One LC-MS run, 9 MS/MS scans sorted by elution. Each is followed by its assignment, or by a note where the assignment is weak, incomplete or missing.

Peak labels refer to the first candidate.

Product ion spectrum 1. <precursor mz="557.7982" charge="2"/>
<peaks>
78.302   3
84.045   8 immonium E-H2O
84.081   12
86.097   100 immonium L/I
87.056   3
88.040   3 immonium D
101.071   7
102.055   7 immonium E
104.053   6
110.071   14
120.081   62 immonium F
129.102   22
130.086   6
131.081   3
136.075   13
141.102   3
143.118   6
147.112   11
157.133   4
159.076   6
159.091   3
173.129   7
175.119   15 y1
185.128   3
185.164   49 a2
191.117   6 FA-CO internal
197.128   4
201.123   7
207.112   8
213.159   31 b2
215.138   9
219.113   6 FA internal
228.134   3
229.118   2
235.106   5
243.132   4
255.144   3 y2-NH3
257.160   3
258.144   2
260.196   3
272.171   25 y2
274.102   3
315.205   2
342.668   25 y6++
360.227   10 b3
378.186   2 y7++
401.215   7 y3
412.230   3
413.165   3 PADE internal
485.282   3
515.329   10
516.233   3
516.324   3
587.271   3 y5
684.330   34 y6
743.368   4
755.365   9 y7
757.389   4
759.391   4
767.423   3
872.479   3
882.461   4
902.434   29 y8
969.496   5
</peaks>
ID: LVFAPADEPR
Assignment confidence: secure, 99%
Formula: C51H79N13O15
Bonds covered: 7 of 9
Protein's organism: Homo sapiens

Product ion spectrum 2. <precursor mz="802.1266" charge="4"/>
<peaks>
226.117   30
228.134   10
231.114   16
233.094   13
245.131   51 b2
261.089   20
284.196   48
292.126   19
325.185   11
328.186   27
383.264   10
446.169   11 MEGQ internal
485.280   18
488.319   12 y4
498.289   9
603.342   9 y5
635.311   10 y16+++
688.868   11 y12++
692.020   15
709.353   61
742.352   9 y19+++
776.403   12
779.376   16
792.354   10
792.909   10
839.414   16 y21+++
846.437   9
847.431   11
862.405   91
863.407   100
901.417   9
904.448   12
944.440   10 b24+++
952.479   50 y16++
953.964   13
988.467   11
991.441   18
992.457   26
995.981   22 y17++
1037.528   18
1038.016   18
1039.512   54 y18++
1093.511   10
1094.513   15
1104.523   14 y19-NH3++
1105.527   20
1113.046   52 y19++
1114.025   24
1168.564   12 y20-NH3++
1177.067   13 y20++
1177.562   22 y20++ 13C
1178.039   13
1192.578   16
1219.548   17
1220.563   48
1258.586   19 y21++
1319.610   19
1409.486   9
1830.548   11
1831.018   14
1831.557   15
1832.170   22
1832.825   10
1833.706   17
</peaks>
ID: MIMEGQYQFSSPEWDDRSSTVKDLISR
Assignment confidence: probable, 90%
Formula: C138H213N37O47S2
Bonds covered: 11 of 26
Protein's organism: Homo sapiens
Apparently also in the isolation window: AVLVDLEPGTMDSVR/2 at m/z 801.41, with 284.20 b3 | 383.26 b4 | 498.29 b5 | 862.41 y8 | 991.44 y9 | 1219.55 y11

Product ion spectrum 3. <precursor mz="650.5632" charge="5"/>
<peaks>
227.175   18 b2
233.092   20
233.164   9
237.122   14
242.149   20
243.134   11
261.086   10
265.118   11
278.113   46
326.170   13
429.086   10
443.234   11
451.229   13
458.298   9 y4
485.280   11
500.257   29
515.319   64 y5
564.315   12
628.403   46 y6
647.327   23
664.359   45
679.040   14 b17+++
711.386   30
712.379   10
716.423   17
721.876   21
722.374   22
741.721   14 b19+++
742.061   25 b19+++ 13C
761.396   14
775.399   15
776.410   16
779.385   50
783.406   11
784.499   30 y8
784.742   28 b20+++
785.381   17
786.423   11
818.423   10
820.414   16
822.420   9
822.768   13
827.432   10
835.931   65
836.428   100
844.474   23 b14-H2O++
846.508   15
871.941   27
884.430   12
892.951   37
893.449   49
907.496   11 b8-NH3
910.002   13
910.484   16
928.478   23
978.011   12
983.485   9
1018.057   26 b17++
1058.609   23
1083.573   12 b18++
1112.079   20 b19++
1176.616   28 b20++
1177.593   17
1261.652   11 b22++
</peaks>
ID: ILLANRNEVFHREIISEMGELGVLGPTIK
Assignment confidence: probable, 90%
Formula: C145H242N40O42S
Bonds covered: 10 of 28
Protein's organism: Homo sapiens

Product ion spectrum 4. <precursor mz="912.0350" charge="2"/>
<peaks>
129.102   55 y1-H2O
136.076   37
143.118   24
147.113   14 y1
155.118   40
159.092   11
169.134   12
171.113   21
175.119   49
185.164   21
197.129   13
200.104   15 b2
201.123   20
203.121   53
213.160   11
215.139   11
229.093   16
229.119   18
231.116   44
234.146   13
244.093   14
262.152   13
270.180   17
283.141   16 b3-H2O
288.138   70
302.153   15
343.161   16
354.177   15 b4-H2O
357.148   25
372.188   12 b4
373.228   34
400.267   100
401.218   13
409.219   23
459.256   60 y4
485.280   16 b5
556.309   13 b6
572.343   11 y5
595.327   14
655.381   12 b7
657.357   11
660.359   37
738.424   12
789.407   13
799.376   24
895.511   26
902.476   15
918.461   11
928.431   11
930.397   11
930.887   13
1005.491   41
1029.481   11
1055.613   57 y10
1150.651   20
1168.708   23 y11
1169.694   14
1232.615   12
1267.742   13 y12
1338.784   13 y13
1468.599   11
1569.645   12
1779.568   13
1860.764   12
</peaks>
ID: AQTALAVIPSSIVLPSQK
Assignment confidence: secure, 99%
Formula: C82H143N21O25
Bonds covered: 9 of 17
Protein's organism: Homo sapiens

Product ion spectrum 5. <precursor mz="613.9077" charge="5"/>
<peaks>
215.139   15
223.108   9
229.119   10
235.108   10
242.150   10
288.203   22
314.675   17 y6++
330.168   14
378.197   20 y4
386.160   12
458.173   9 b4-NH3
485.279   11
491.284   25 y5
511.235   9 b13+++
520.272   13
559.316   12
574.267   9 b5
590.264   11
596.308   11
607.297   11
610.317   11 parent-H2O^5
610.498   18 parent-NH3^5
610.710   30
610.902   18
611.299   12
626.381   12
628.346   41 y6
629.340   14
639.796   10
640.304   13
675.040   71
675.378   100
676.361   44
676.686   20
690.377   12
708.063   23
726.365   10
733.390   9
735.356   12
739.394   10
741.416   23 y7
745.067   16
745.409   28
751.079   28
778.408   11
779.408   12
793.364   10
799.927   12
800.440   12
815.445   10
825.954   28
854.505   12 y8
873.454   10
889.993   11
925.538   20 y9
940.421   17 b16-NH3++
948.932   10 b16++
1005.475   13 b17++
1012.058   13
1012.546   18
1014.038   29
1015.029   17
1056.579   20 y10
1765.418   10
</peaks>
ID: KCNEVKDDDLFHSYTTIMALIHLGSSK
Assignment confidence: probable, 90%
Formula: C134H213N35O43S2
Bonds covered: 10 of 26
Protein's organism: Homo sapiens

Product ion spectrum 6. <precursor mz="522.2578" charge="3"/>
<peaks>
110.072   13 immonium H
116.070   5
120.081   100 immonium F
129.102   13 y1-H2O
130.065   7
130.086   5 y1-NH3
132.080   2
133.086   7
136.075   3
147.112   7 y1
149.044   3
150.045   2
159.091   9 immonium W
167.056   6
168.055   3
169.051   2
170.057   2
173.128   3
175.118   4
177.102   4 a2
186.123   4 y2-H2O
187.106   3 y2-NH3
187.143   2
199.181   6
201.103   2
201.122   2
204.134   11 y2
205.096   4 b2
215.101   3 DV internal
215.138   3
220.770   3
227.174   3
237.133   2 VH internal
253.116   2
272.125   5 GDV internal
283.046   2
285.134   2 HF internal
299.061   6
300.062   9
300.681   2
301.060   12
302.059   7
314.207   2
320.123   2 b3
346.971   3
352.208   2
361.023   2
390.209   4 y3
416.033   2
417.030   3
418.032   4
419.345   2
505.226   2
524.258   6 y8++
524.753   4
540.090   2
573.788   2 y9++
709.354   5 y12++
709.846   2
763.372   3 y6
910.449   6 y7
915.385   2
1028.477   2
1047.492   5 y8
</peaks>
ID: FGDVVHFMELWGK
Assignment confidence: secure, 99%
Formula: C75H105N17O18S
Bonds covered: 10 of 12
Protein's organism: Homo sapiens

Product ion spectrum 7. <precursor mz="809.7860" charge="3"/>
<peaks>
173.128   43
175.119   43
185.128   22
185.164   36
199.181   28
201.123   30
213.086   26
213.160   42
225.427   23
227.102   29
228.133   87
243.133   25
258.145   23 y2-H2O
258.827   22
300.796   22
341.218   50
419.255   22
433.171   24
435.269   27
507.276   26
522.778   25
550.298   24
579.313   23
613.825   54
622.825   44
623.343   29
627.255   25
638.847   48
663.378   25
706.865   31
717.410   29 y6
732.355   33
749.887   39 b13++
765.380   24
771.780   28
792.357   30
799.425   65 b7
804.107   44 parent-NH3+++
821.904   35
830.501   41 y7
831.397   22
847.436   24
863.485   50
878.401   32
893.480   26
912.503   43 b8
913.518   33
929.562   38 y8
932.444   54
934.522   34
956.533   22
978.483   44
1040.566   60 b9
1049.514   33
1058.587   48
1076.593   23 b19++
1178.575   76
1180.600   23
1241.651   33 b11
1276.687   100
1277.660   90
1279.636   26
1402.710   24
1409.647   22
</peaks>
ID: DSIVREVIQNSKEVLSLLQEK
Assignment confidence: probable, 90%
Formula: C105H183N29O36
Bonds covered: 8 of 20
Protein's organism: Homo sapiens

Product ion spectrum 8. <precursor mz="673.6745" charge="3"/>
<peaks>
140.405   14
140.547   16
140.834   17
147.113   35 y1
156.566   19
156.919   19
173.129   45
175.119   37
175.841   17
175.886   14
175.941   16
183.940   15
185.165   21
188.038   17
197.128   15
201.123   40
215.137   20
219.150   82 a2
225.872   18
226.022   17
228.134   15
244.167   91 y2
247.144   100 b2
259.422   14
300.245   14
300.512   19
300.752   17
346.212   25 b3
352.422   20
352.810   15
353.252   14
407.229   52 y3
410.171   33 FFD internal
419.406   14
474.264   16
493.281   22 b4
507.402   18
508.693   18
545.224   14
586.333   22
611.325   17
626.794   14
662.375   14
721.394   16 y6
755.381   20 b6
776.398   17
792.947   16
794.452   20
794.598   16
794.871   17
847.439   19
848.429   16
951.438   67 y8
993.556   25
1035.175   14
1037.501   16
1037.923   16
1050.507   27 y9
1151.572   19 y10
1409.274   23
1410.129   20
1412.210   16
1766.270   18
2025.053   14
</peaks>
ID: VFVFFDLTVDDQSVYPK
Assignment confidence: secure, 99%
Formula: C97H139N19O28
Bonds covered: 11 of 16
Protein's organism: Homo sapiens

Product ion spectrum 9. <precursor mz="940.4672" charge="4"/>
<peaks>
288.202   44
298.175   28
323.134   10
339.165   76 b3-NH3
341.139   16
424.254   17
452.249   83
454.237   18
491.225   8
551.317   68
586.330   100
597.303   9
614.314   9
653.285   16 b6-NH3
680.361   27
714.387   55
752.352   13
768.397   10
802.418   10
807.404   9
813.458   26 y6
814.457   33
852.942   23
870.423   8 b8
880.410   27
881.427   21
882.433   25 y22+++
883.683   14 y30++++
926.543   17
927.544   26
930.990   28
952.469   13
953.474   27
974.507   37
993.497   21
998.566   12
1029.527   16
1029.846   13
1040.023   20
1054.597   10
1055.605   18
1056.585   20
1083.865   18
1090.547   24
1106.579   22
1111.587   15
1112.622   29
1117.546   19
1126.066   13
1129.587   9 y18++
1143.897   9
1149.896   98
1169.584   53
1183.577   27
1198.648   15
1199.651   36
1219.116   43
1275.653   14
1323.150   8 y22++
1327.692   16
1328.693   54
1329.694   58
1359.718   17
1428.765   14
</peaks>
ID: VQQEGQTVMLGNSEFDSLVDLISYYEKHPLYR
Assignment confidence: uncertain, 60%

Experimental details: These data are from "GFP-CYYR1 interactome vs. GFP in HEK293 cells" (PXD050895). Species sampled: Homo sapiens. Sample conditions: strain: HEK293; material: cell lysate; extract: GFP-Trap affinity pull-down. Protease: trypsin. Recorded with HCD fragmentation (instrument: Q Exactive HF-X).